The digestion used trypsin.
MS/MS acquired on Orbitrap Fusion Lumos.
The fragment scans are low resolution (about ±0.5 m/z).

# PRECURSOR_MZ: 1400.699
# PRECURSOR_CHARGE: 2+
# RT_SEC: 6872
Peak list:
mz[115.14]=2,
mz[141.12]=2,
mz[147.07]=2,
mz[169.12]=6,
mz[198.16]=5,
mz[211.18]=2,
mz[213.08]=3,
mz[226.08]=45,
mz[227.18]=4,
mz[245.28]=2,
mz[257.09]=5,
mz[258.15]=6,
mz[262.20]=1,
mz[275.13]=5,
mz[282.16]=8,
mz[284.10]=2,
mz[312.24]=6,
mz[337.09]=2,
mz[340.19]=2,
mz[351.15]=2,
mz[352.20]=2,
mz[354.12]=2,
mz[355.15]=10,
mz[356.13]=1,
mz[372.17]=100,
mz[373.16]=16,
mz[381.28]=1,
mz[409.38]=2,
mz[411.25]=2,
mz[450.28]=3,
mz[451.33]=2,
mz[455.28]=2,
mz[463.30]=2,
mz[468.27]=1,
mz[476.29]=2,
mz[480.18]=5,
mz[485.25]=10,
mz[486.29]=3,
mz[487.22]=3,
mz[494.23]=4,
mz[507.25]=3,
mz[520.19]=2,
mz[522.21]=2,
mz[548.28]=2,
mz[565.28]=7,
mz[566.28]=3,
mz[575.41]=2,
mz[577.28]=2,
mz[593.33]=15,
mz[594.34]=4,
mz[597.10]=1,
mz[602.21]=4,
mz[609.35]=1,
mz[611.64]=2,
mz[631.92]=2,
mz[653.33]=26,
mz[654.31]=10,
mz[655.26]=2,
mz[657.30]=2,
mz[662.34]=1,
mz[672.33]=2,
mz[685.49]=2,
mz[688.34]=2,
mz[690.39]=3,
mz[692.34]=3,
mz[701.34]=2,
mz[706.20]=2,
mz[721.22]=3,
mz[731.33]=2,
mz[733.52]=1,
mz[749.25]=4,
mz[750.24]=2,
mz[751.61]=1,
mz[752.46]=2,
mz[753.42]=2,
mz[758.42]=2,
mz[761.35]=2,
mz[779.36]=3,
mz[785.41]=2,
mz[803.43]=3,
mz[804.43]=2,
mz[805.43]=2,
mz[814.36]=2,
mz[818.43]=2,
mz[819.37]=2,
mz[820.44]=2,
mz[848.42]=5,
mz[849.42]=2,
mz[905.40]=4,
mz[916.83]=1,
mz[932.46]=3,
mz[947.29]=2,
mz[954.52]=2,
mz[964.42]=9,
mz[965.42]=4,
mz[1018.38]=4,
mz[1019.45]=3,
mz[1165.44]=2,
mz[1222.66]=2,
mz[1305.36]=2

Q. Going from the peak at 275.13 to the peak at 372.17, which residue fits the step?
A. The residue mass of proline (P) is 97.05, which matches the gap of 97.04.

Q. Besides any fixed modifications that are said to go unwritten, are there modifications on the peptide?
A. Yes, oxidation on M1 and oxidation on M12.

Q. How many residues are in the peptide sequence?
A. Number of residues: 26.

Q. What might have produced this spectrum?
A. M[Oxidation]PLEDFVGLFGM[Oxidation]PALSVPDVPALPQQ
Reliability: secure, 99%

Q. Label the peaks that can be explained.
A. y2 275.13 | y3 372.17 | y4 485.25 | y6 653.33 | y9 964.42 | b4 487.22 | b5 602.21 | b6 749.25 | b7 848.42 | b8 905.40 | b9 1018.38 | y2-H2O 257.09 | y2-NH3 258.15 | y3-NH3 355.15 | b3-H2O 340.19 | a6 721.22 | y3-NH3 M+1 356.13 | y3 M+1 373.16 | y4 M+1 486.29 | y6 M+1 654.31 | b6 M+1 750.24 | y9 M+1 965.42 | b9 M+1 1019.45

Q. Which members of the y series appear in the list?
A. y2, y3, y4, y6 and y9.